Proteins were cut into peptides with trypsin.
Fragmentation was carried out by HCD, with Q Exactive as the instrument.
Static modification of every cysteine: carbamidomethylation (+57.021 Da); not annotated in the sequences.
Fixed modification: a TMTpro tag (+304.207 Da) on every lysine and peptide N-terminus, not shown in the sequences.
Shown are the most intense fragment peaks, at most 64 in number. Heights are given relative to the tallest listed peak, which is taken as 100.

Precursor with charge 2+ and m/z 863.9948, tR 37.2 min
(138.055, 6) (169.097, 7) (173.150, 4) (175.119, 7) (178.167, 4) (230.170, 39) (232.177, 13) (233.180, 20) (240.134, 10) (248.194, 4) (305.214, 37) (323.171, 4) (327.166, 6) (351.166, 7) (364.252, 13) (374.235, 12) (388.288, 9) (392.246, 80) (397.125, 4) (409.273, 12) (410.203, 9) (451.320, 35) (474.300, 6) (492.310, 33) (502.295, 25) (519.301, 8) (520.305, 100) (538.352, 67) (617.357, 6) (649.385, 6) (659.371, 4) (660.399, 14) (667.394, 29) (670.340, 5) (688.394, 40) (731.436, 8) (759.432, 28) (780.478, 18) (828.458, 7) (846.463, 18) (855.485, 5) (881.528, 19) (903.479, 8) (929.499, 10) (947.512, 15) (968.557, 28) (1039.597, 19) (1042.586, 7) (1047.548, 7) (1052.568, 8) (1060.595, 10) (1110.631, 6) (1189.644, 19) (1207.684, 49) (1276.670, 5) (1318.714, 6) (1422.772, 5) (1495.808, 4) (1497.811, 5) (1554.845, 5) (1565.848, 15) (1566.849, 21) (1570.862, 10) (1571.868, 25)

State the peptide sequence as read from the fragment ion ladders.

From precursor m/z 863.9948 and charge 2+, the neutral mass comes to 1725.975 Da.

y ladder as read from the C-terminus, with water plus a proton (19.018) as the base:
y1 451.320: +432.302 = K(+304.21)
y2 538.352: +87.032 = S
y3 667.394: +129.042 = E
y4 780.478: +113.084 = L/I
y5 881.528: +101.050 = T
y6 968.557: +87.029 = S
y7 1039.597: +71.040 = A
y8 1110.631: +71.034 = A
y9 1207.684: +97.053 = P
Subtracting the last y ion from MH+: 519.30 = a gap consistent with N + T, or Q + S, after taking off the terminal +304.21

b series from the N-terminal end, starting value H+ (1.007):
b1 392.246: +391.239 = S with the terminal +304.21
b2 520.305: +128.059 = Q
b3 617.357: +97.052 = P
b4 688.394: +71.037 = A
b5 759.432: +71.038 = A
b6 846.463: +87.031 = S
b7 947.512: +101.049 = T
b8 1060.595: +113.083 = L/I
b9 1189.644: +129.049 = E
b10 1276.670: +87.026 = S
Delta (MH+ - H2O - last b): 432.30 = K(+304.21)

The peptide comes out as SQPAASTLESK, calculated mass 1725.976 Da. Note that the steps do not separate L from I.

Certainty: 0.99
Identified fragments:
m/z 451.320: y1
m/z 538.352: y2
m/z 667.394: y3
m/z 780.478: y4
m/z 881.528: y5
m/z 968.557: y6
m/z 1039.597: y7
m/z 1110.631: y8
m/z 1207.684: y9
m/z 392.246: b1
m/z 520.305: b2
m/z 617.357: b3
m/z 688.394: b4
m/z 759.432: b5
m/z 846.463: b6
m/z 947.512: b7
m/z 1060.595: b8
m/z 1189.644: b9
m/z 1276.670: b10
m/z 649.385: y3-H2O
m/z 1318.714: y10-NH3
m/z 659.371: y10-H2O++
m/z 502.295: b2-H2O
m/z 828.458: b6-H2O
m/z 929.499: b7-H2O
m/z 1042.586: b8-H2O
m/z 364.252: a1
m/z 492.310: a2
m/z 660.399: a4
m/z 731.436: a5
m/z 855.485: prec-NH3++
m/z 169.097: internal-PA
m/z 240.134: internal-PAA
m/z 327.166: internal-PAAS
m/z 305.214: whole tag